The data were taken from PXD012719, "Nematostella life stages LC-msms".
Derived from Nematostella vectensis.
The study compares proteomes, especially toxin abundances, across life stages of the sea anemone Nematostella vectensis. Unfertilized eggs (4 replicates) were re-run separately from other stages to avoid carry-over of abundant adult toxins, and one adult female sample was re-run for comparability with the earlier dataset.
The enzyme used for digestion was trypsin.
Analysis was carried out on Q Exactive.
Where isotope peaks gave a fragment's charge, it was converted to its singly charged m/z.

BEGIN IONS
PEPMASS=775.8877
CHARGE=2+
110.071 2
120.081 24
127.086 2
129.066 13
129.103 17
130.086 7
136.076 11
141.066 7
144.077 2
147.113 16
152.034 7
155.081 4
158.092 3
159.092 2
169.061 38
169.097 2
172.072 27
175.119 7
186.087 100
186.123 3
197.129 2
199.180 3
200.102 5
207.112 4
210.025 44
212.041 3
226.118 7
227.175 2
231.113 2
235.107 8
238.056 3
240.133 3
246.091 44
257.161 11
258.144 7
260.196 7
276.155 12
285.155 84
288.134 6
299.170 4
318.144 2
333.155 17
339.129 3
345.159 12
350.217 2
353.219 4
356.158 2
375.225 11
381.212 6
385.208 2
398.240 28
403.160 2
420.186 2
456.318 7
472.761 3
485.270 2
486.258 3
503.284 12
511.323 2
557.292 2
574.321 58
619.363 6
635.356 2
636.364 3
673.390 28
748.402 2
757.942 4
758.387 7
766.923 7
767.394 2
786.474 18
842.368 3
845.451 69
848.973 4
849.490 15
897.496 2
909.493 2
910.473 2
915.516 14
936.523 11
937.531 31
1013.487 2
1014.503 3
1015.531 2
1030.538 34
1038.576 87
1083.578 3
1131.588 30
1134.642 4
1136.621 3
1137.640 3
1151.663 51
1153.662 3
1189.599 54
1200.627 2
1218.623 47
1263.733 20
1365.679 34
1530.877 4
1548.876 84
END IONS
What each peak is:
147.113	y1 +K
276.155	y2 +E
375.225	y3 +V
503.284	y4 +Q
574.321	y5 +A
673.390	y6 +V
786.474	y7 +L
915.516	y8 +E
1030.538	y9 +D
1131.588	y10 +T
1218.623	y11 +S
1365.679	y12 +F
186.087	b2 +GQ
333.155	b3 +F
420.186	b4 +S
129.103	y1-H2O
130.086	y1-NH3
258.144	y2-H2O
485.270	y4-H2O
486.258	y4-NH3
557.292	y5-NH3
897.496	y8-H2O
1200.627	y11-H2O
169.061	b2-NH3
403.160	b4-NH3
158.092	a2
299.170	internal VAQ
398.240	internal VAQV
120.081	Imm-F
Candidate: GQFSTDELVAQVEK - 99%
Chemical formula: C67H107N17O25
Matched intensity: 40%
Backbone bonds with an ion: 12 of 13
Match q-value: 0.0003
Protein: Clathrin heavy chain (NEMVEDRAFT_v1g163153, A7RVC0)
Neutral mass: 1549.761 Da
Order taken from the database: G1-Q2